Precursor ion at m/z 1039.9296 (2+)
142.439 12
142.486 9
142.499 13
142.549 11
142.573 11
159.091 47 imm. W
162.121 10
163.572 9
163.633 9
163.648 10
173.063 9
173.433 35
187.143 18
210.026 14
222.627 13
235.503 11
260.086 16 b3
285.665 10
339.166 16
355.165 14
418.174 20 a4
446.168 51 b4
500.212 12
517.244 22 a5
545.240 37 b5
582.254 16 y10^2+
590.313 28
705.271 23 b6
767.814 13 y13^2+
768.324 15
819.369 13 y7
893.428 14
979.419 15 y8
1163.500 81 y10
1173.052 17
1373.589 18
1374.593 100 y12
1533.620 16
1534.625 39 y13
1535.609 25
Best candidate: SGDWVC[+57.0215]PNPSC[+57.0215]GNMNFAR[+10.0083] (strong, 90%)
Chemical formula: C79[13C]6H125N23[15N]4O28S3 | Precursor error: +0.7 ppm | Explained intensity: 57% | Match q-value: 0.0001 | Source protein: TATA-binding protein-associated factor 2N (TAF15, Q92804) | Organism: Homo sapiens | Residues the ladder does not order: S1-D3, P7-N8, P9-S10, G12-R18

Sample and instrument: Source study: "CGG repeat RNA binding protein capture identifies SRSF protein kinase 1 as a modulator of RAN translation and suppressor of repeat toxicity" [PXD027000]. Sample from Homo sapiens. Triplex SILAC HEK293T, PP7-tagged RNA baits captured with PCP-3xFLAG on M2 FLAG beads; on-bead DTT reduction and trypsin digestion; 50 cm PepMap C18 nano-LC, 180 min gradient; Orbitrap Fusion. Sample details: strain: HEK293T; material: cells; extract: FLAG pull-down of PP7-tagged RNA. The peptides result from digestion with trypsin. The instrument in this experiment was Orbitrap Fusion; ions were fragmented by HCD.